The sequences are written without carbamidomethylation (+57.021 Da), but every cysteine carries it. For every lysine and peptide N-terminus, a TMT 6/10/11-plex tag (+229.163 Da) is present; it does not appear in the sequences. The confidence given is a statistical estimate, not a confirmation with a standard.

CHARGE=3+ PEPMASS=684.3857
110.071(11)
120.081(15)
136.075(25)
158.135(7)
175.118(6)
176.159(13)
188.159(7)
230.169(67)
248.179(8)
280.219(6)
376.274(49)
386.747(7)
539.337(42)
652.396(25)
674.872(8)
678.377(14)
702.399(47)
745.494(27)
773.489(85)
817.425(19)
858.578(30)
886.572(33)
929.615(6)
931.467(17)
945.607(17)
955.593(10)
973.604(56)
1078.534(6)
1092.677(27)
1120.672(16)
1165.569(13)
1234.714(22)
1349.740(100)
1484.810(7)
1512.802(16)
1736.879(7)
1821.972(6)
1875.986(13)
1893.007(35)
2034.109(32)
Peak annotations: 376.27 [y1+ +K], 539.34 [y2+ +Y], 702.40 [y3+ +Y], 817.43 [y4+ +D], 931.47 [y5+ +N], 1078.53 [y6+ +F], 1165.57 [y7+ +S], 773.49 [b3+ +KGE], 886.57 [b4+ +I], 973.60 [b5+ +S], 1120.67 [b6+ +F], 1234.71 [b7+ +N], 1349.74 [b8+ +D], 1512.80 [b9+ +Y], 955.59 [b5-H2O+], 745.49 [a3+], 858.58 [a4+], 945.61 [a5+], 1092.68 [a6+], 1484.81 [a9+], 678.38 [p-H2O+++], 120.08 [imm. F], 136.08 [imm. Y], 230.17 [cleaved tag]
Suggested sequence: KGEISFNDYYK
Confidence: secure, 99%
PTMs: only the fixed ones
Precursor error: +0.4 ppm
Share of listed intensity explained: 80%
Cleavages seen: 8 of 10
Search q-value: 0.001
Precursor neutral mass: 2050.135 Da

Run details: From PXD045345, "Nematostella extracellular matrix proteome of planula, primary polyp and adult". The sample was taken from Nematostella vectensis. Conditions of this sample: material: decellularized mesoglea (extracellular matrix). Cleavage enzyme: trypsin. The experiment used Q Exactive as its mass spectrometer.